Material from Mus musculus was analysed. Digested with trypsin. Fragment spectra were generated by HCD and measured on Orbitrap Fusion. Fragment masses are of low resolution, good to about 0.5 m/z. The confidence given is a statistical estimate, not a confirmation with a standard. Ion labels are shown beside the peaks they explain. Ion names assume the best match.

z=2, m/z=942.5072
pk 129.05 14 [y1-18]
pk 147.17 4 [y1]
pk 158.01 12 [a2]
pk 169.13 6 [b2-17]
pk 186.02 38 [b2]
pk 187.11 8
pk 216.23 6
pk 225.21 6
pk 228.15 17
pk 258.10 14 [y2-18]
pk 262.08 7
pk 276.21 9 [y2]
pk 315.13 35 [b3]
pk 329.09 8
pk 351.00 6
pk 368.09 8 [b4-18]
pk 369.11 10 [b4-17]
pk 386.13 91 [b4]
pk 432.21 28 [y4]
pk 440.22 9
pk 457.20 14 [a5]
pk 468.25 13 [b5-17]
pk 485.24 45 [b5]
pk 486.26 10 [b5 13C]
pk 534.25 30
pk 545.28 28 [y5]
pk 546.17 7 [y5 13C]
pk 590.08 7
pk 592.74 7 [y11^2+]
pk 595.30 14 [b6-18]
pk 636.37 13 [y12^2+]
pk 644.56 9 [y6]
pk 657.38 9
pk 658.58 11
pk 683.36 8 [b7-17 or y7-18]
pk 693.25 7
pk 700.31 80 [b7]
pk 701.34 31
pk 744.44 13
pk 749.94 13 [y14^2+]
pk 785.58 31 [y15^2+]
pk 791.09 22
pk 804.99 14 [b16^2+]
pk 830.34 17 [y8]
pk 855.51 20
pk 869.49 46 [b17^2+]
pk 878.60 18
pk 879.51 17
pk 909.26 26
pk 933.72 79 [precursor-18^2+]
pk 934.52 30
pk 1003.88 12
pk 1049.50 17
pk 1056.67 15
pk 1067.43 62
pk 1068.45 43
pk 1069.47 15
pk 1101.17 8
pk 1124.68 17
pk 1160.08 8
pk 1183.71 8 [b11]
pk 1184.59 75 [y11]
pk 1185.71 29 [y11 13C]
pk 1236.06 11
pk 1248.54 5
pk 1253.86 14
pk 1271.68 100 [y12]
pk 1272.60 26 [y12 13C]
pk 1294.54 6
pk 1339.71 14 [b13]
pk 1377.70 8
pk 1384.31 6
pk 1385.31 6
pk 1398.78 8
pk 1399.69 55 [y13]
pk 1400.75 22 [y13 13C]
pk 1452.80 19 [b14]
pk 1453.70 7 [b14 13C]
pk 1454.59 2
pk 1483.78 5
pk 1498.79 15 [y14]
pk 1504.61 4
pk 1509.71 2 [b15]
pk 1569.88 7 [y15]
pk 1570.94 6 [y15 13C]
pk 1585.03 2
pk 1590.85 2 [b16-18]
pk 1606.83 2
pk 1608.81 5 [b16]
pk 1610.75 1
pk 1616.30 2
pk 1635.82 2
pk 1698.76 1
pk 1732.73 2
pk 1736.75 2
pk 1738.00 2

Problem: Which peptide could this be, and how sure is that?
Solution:
* NAEAVKSPEKEGVLGVEK (prob. 99%)

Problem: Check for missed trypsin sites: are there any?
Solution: Missed after K6 and K10; count 2.

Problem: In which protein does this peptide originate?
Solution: AP-3 complex subunit delta-1 (Ap3d1, O54774), residues 819 to 836 (shared; other genes: 1).